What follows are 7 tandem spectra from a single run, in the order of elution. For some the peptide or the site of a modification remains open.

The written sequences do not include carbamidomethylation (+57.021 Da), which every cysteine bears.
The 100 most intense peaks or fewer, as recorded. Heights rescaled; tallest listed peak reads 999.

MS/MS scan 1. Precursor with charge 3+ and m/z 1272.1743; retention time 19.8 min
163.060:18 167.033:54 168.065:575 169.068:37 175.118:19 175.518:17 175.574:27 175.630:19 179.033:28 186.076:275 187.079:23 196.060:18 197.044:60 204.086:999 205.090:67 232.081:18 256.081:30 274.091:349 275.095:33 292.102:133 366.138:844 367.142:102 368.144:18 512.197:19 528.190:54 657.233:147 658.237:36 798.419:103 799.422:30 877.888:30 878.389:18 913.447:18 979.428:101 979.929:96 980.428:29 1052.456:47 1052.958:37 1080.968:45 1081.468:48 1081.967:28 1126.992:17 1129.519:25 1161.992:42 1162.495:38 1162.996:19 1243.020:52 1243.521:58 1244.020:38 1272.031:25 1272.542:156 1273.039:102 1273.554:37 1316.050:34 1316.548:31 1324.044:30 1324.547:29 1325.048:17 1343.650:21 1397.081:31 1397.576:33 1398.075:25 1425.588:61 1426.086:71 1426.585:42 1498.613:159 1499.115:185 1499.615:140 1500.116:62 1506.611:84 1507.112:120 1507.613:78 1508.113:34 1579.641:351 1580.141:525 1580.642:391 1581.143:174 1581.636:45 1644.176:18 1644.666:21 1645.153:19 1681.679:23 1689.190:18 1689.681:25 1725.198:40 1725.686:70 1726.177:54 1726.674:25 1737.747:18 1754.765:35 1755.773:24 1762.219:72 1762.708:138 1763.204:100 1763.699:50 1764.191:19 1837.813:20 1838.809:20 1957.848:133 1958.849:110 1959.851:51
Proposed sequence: GYYN(HexNAc4Hex5Fuc1NeuAc1)QSEDGSHTLQR 90%
Matched peaks:
ox HexNAc-2H2O 168.065
ox HexNAc-2H2O isotope 169.068
y1 175.118
ox HexNAc-H2O 186.076
ox HexNAc-H2O isotope 187.079
ox HexNAc 204.086
ox HexNAc isotope 205.090
ox NeuAc-H2O 274.091
ox NeuAc-H2O isotope 275.095
ox NeuAc 292.102
ox HexHexNAc 366.138
ox HexHexNAc isotope 367.142
ox HexHexNAc 2nd isotope 368.144
ox HexHexNAcFuc 512.197
ox Hex2HexNAc 528.190
ox HexHexNAcNeuAc 657.233
ox HexHexNAcNeuAc isotope 658.237
y7 798.419
y7 isotope 799.422
Y0(2+) 877.888
Y0(2+) isotope 878.389
y8 913.447
Y1(2+) 979.428
Y1(2+) isotope 979.929
Y1(2+) 2nd isotope 980.428
Y1+Fuc(2+) 1052.456
Y1+Fuc(2+) isotope 1052.958
Y2(2+) 1080.968
Y2(2+) isotope 1081.468
Y2(2+) 2nd isotope 1081.967
y10 1129.519
Y3(2+) 1161.992
Y3(2+) isotope 1162.495
Y3(2+) 2nd isotope 1162.996
Y4(2+) 1243.020
Y4(2+) isotope 1243.521
Y4(2+) 2nd isotope 1244.020
Y5(2+) 1324.044
Y5(2+) isotope 1324.547
Y5(2+) 2nd isotope 1325.048
Y0 1754.765
Y0 isotope 1755.773
Y1 1957.848
Y1 isotope 1958.849
Y1 2nd isotope 1959.851

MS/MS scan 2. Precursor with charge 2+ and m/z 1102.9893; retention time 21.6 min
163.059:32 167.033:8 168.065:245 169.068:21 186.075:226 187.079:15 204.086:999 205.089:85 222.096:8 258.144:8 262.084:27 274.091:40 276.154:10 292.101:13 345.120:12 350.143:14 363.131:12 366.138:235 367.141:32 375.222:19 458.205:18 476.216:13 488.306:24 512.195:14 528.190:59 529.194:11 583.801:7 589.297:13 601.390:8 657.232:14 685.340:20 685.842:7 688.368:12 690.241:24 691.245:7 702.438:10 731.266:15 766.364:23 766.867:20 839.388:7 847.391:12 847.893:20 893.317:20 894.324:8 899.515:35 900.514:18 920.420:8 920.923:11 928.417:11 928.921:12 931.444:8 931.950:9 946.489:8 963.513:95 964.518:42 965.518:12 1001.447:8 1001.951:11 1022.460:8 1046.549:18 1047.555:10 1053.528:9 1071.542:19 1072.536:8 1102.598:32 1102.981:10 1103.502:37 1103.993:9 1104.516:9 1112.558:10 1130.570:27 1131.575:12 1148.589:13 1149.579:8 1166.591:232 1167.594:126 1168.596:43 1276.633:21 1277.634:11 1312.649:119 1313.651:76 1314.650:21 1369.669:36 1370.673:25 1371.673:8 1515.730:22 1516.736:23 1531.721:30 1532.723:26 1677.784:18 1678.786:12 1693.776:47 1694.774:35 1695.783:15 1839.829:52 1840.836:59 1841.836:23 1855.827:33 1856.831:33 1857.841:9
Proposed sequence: NM(ox)TLLVEK with an N-glycan of about 1241 Da, composition not settled 90%
Matched peaks:
ox HexNAc-2H2O 168.065
ox HexNAc-2H2O isotope 169.068
ox HexNAc-H2O 186.075
ox HexNAc-H2O isotope 187.079
ox HexNAc 204.086
ox HexNAc isotope 205.089
y2-18 258.144
b2 262.084
y2 276.154
b3-18 345.120
b3 363.131
ox HexHexNAc 366.138
ox HexHexNAc isotope 367.141
y3 375.222
b4-18 458.205
b4 476.216
y4 488.306
ox HexHexNAcFuc 512.195
ox Hex2HexNAc 528.190
ox Hex2HexNAc isotope 529.194
b5 589.297
Y2(2+) 685.340
Y2(2+) isotope 685.842
b6 688.368
Y3(2+) 766.364
Y3(2+) isotope 766.867
Y4(2+) 847.391
Y4(2+) isotope 847.893
Y5(2+) 928.417
Y5(2+) isotope 928.921
Y0 963.513
Y0 isotope 964.518
Y0 2nd isotope 965.518
precursor(2+) 1102.981
Y1 1166.591
Y1 isotope 1167.594
Y1 2nd isotope 1168.596
Y1+Fuc 1312.649
Y1+Fuc isotope 1313.651
Y1+Fuc 2nd isotope 1314.650
Y2 1369.669
Y2 isotope 1370.673
Y2 2nd isotope 1371.673
Y2+Fuc 1515.730
Y2+Fuc isotope 1516.736
Y3 1531.721
Y3 isotope 1532.723
Y4 1693.776
Y4 isotope 1694.774
Y4 2nd isotope 1695.783
Y5 1855.827
Y5 isotope 1856.831
Y5 2nd isotope 1857.841

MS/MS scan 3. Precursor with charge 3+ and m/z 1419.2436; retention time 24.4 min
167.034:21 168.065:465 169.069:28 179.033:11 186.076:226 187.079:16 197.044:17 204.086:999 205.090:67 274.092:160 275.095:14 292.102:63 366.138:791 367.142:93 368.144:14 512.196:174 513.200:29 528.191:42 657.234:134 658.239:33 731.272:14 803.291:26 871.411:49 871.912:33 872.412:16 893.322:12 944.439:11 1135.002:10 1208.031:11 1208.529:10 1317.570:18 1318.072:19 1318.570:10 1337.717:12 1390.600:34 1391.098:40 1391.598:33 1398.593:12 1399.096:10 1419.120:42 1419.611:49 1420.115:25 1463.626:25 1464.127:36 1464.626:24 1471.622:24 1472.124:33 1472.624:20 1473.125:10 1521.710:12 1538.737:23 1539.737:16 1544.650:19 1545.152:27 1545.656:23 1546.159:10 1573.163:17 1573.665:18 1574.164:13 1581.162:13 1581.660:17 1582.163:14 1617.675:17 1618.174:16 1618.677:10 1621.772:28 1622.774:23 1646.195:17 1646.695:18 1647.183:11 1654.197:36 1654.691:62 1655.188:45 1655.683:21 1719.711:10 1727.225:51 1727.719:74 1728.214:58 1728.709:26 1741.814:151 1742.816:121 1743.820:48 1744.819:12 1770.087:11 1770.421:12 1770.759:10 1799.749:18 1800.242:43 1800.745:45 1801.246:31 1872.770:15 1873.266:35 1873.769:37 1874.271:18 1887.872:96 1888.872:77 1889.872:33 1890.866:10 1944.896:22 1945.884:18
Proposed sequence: no reliable match

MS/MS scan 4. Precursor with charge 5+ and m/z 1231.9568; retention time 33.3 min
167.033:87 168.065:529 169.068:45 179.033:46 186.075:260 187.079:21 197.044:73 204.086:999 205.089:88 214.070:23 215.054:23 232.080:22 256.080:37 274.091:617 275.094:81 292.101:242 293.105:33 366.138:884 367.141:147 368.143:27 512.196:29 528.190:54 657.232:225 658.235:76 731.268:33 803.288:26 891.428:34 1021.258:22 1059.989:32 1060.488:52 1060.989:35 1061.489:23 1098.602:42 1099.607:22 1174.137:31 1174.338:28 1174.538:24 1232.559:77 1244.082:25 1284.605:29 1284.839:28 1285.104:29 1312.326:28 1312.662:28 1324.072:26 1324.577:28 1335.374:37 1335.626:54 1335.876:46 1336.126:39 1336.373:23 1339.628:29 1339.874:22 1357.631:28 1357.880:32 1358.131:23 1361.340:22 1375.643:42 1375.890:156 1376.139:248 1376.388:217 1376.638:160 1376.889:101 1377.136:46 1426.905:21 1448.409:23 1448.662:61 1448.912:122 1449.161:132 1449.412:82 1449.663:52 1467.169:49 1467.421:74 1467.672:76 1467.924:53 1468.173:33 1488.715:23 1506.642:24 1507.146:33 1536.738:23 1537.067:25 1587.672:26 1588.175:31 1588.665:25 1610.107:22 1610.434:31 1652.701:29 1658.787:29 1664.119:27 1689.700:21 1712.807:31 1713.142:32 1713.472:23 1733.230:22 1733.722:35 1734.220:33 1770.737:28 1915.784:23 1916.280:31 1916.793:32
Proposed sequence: unknown

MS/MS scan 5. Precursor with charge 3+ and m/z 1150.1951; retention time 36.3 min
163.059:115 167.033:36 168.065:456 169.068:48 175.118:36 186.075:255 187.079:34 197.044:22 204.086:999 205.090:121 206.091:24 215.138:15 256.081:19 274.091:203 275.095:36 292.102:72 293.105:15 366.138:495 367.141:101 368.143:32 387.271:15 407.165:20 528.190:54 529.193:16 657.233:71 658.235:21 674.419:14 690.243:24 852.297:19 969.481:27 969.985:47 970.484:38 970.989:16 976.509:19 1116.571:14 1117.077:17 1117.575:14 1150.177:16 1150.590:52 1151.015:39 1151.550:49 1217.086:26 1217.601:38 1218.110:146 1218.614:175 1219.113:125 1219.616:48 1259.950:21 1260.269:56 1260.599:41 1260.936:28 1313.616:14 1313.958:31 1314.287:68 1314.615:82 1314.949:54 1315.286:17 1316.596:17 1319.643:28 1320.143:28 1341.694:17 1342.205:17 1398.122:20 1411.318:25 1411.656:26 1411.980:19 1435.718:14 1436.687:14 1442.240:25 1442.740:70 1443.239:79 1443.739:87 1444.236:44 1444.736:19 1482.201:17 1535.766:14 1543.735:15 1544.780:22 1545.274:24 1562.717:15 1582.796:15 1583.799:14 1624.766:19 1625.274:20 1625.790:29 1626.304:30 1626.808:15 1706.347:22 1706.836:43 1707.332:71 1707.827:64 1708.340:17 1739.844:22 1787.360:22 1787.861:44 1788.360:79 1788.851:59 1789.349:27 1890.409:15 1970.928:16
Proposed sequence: LDAPTNLQFVNETDSTVLVR carrying about 1216 Da of N-glycan of unsettled composition 90%
Matched peaks:
ox HexNAc-2H2O 168.065
ox HexNAc-2H2O isotope 169.068
y1 175.118
ox HexNAc-H2O 186.075
ox HexNAc-H2O isotope 187.079
ox HexNAc 204.086
ox HexNAc isotope 205.090
ox HexNAc 2nd isotope 206.091
ox HexHexNAc 366.138
ox HexHexNAc isotope 367.141
ox HexHexNAc 2nd isotope 368.143
y3 387.271
ox Hex2HexNAc 528.190
ox Hex2HexNAc isotope 529.193
y6 674.419
Y1(2+) 1218.110
Y1(2+) isotope 1218.614
Y1(2+) 2nd isotope 1219.113
Y1(2+) 3rd isotope 1219.616
Y2(2+) 1319.643
Y2(2+) isotope 1320.143
Y5(2+) 1562.717

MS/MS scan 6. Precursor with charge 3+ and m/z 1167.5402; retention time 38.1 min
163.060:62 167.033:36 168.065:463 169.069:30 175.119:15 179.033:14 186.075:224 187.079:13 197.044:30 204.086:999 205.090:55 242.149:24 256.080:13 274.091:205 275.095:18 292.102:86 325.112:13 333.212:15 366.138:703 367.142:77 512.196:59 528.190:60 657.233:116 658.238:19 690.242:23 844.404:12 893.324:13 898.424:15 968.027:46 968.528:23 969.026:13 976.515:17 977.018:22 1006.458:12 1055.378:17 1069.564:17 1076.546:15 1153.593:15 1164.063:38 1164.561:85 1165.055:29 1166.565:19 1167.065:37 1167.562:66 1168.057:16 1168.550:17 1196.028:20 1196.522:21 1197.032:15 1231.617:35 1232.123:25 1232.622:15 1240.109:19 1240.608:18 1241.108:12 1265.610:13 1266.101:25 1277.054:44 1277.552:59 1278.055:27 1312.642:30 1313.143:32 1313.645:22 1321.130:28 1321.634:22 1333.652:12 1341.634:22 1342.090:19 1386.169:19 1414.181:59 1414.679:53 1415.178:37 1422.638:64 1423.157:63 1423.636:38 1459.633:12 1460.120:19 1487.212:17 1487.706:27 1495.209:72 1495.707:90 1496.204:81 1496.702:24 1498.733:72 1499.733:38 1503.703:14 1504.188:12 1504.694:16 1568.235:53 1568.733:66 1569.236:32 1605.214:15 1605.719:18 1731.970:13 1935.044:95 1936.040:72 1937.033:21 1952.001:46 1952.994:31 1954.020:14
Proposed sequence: not identified

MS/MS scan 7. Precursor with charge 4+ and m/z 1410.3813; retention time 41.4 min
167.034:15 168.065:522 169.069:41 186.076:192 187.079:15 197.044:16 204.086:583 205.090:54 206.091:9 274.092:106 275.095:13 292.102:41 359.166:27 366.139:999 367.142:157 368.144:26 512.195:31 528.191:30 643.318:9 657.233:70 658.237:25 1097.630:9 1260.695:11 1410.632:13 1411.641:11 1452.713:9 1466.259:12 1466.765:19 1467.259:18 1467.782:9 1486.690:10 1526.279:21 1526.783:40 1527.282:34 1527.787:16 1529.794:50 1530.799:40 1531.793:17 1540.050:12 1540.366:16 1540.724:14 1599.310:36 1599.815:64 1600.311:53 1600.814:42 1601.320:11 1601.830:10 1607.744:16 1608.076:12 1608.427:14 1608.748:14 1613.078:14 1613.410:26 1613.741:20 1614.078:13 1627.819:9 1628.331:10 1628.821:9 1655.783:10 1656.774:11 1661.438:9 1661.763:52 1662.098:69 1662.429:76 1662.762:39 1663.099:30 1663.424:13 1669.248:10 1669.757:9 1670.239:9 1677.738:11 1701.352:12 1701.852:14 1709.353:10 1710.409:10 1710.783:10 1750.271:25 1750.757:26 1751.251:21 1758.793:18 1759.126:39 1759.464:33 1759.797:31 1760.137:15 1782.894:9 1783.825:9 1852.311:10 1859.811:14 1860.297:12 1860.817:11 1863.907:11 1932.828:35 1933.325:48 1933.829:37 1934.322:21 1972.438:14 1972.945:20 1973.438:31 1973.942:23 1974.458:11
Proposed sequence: no peptide assigned

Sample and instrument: Enzyme: trypsin. The spectra were recorded with HCD fragmentation.